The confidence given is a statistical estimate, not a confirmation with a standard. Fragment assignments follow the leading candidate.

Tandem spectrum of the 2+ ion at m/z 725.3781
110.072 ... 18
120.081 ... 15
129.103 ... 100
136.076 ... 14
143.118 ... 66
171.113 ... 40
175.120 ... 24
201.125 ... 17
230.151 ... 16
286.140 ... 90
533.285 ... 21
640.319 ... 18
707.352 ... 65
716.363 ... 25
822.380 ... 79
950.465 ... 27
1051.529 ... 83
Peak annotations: y1 +R (175.120); y6 (707.352); y7 +D (822.380); y8 +K (950.465); y9 +T (1051.529); y11++ +DL (640.319); b2 +GI (171.113); b3 +D (286.140); a2 (143.118); precursor-H2O++ (716.363); internal TK (230.151)
Ranked matches: {"GIDLTKDTMATQR": 0.99}
PTMs: none
Calculated mass: 1448.7293 Da
Bond coverage: 7 of 12
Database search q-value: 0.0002
From protein: Heat shock 70 kDa protein, mitochondrial (mhsp70, Q8I0H7)
Position in protein: 272-284
Observed mass: 1448.742 Da

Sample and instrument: The analysed material came from Dictyostelium discoideum. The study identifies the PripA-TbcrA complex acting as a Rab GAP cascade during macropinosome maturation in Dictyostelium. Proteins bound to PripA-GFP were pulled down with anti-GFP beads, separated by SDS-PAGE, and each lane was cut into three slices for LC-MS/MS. Protease for the digest: trypsin. Instrument: Q Exactive; fragmentation: HCD.